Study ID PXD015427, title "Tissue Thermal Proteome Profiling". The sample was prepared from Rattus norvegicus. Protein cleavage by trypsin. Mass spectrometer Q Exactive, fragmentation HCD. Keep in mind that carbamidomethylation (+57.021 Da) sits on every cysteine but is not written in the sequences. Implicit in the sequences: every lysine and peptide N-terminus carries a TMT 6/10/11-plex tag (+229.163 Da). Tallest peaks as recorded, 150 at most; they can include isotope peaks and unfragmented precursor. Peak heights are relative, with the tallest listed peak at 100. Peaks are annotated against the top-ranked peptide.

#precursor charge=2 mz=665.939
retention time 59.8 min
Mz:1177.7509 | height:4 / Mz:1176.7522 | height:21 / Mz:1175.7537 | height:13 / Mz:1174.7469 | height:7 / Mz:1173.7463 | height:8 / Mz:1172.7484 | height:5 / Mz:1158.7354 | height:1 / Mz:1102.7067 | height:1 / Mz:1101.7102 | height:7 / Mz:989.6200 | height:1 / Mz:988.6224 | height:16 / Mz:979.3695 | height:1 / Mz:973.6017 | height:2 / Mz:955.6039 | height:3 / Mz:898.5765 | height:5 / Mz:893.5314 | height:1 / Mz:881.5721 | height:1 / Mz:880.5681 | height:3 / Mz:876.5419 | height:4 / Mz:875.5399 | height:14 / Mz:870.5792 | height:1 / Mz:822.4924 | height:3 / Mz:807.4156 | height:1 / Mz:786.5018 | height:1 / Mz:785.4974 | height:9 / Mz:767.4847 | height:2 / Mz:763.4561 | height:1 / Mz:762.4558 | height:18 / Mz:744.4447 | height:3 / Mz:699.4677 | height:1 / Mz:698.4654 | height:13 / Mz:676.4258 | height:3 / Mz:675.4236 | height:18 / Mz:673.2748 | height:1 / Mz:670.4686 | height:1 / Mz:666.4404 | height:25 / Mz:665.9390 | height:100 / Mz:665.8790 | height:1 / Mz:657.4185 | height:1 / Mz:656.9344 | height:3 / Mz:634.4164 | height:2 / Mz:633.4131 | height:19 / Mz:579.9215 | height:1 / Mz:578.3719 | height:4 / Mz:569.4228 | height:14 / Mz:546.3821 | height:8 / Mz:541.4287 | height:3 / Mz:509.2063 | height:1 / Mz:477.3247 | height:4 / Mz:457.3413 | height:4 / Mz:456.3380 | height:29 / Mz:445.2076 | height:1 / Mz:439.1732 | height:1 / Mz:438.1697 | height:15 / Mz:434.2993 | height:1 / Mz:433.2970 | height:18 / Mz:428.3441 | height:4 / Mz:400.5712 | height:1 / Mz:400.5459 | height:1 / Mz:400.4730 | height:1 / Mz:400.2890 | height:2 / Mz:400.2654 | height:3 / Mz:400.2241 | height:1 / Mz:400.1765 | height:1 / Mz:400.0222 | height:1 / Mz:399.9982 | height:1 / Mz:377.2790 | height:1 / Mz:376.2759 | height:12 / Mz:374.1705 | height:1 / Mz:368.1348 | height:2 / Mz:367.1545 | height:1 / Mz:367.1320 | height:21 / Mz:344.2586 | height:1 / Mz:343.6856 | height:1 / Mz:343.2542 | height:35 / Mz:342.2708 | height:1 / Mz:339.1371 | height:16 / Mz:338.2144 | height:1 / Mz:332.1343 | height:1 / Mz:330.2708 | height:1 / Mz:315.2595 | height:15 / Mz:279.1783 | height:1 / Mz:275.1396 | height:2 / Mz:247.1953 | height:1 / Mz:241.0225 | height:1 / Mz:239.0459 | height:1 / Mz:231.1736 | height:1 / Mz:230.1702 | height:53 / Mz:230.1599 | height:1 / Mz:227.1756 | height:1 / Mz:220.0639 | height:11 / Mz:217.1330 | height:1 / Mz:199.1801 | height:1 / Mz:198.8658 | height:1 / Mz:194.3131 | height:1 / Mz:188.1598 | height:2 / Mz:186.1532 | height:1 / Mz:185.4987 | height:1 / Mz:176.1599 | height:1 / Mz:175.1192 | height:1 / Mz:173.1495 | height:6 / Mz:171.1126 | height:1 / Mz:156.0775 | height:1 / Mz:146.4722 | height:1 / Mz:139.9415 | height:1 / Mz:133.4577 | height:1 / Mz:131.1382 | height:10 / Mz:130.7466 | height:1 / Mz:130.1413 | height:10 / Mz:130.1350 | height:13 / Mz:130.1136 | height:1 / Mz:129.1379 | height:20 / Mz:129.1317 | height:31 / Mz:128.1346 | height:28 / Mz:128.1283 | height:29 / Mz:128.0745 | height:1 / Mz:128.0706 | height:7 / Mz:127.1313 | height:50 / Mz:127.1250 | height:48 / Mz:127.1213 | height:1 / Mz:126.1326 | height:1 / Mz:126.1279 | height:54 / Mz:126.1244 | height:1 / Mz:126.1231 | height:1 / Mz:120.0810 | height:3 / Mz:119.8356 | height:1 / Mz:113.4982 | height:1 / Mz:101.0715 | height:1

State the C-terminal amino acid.
Lysine [K].

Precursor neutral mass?
Neutral mass = 2 × (m/z − 1.00728) = 1329.863 Da.

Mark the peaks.
376.2759 y1+ +K, 433.2970 y2+ +G, 546.3821 y3+ +L, 633.4131 y4+ +S, 762.4558 y5+ +E, 875.5399 y6+ +I, 988.6224 y7+ +L, 343.2542 b1+ +L, 456.3380 b2+ +L, 569.4228 b3+ +I, 698.4654 b4+ +E, 785.4974 b5+ +S, 898.5765 b6+ +L, 955.6039 b7+ +G, 744.4447 y5-H2O+, 767.4847 b5-H2O+, 880.5681 b6-H2O+, 315.2595 a1+, 428.3441 a2+, 541.4287 a3+, 670.4686 a4+, 656.9344 prec-H2O++, 665.9390 prec++, 171.1126 int. LG, 199.1801 int. LI-CO, 227.1756 int. LI, 230.1702 whole tag, 126.1231 reporter ion, 126.1244 reporter ion, 126.1279 reporter ion, 126.1326 reporter ion, 127.1213 reporter ion, 127.1250 reporter ion, 127.1313 reporter ion, 128.1283 reporter ion, 128.1346 reporter ion, 129.1317 reporter ion, 129.1379 reporter ion, 130.1350 reporter ion, 130.1413 reporter ion, 131.1382 reporter ion, 231.1736 whole tag iso1, 344.2586 b1+ iso1, 377.2790 y1+ iso1, 434.2993 y2+ iso1, 457.3413 b2+ iso1, 634.4164 y4+ iso1, 666.4404 prec++ iso1, 699.4677 b4+ iso1, 763.4561 y5+ iso1, 786.5018 b5+ iso1, 876.5419 y6+ iso1, 881.5721 b6-H2O+ iso1, 989.6200 y7+ iso1

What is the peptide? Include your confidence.
LLIESLGK (confidence 0.99)

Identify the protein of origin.
TBC1 domain family, member 15 (Tbc1d15, F7EZ89), residues 172 to 179.

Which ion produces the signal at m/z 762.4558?
m/z: 762.4558 | Ion: y5+ | Description: the last 5 residues (ESLGK), charge 1+

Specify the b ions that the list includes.
b1, b2, b3, b4, b5, b6 and b7.